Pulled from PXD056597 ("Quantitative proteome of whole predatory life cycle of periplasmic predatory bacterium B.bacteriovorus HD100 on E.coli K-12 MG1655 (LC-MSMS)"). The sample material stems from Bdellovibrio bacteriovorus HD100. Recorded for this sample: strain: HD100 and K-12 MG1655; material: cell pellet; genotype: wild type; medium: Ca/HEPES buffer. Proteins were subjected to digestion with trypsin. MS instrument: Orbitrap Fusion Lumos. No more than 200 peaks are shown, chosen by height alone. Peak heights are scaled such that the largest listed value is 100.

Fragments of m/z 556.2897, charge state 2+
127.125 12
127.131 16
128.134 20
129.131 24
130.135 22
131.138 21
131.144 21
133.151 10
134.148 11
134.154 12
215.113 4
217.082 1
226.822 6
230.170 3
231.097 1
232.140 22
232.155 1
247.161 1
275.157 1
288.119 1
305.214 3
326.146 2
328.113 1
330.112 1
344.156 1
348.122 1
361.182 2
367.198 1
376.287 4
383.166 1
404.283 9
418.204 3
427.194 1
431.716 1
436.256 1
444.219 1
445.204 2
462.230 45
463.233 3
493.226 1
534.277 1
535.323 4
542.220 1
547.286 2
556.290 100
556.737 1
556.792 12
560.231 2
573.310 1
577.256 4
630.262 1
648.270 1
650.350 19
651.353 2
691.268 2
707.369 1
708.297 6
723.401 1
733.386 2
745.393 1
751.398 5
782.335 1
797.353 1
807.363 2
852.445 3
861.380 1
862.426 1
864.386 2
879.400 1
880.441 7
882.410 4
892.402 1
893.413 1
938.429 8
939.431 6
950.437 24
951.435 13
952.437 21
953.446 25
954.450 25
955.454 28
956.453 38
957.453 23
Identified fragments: y2 +GR at 232.140 | y3 +E at 361.182 | y4 +T at 462.230 | y5 +D at 577.256 | y6 +M at 708.297 | b1 +(tmtpro)-V at 404.283 | b2 +M at 535.323 | b3 +D at 650.350 | b4 +T at 751.398 | b5 +E at 880.441 | y2-NH3 at 215.113 | y3-NH3 at 344.156 | y4-H2O at 444.219 | y4-NH3 at 445.204 | y5-NH3 at 560.231 | y6-NH3 at 691.268 | b4-H2O at 733.386 | b5-H2O at 862.426 | a1 at 376.287 | a4 at 723.401 | a5 at 852.445 | p-H2O^2 at 547.286 | p^2 at 556.290 | int(TEG) at 288.119 | int(MDT-H2O) at 330.112 | int(MDT) at 348.122 | intact tag at 305.214 | tag reporter at 127.125 | tag reporter at 127.131 | tag reporter at 128.134 | tag reporter at 129.131 | tag reporter at 130.135 | tag reporter at 131.138 | tag reporter at 131.144 | tag reporter at 133.151 | tag reporter at 134.148 | tag reporter at 134.154 | y4 iso1 at 463.233 | p^2 iso1 at 556.792 | b3 iso1 at 651.353
Top hit: (tmtpro)-VMDTEGR (confident)
Mods: a TMTpro tag on the N-terminus
Monoisotopic mass: 1110.5664 Da
Precursor mass error: -1.4 ppm
Intensity explained: 64%
Bonds covered: 5 of 6
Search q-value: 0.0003
Protein: Large ribosomal subunit protein bL31B (rpmE2, Q6MRL0)
Protein positions: 64-70
Taxon: Bdellovibrio bacteriovorus
Observed mass: 1110.565 Da